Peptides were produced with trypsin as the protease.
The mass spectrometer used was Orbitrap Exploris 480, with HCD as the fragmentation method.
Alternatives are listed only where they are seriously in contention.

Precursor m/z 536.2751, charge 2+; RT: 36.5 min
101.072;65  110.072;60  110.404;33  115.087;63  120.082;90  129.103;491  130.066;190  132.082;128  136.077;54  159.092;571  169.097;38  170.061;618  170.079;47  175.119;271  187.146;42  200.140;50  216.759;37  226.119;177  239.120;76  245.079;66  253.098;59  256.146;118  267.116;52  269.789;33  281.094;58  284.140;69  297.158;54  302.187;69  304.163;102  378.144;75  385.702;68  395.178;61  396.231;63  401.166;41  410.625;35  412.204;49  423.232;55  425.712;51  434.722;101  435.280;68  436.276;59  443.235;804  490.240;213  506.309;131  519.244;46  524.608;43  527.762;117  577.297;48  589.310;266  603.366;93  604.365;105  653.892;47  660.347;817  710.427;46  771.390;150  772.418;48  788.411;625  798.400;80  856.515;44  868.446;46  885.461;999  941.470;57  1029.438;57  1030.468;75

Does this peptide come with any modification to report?
No.

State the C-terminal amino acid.
R, arginine.

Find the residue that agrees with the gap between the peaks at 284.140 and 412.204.
The match is glutamine (Q): gap 128.064, residue mass 128.059.

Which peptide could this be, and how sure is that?
WPQAVWER
Match probability: 0.99

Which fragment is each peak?
885.461  y7
660.347  y5
443.235  y7²⁺
788.411  y6
159.092  imm W
175.119  y1
589.310  y4
490.240  y3
226.119  internal PQ
771.390  y6-NH3
256.146  a2
527.762  prec-NH3²⁺
304.163  y2
434.722  y7-NH3²⁺
284.140  b2
385.702  y6-H2O²⁺
101.072  imm Q
395.178  b3-NH3
297.158  internal PQA
412.204  b3
868.446  y7-NH3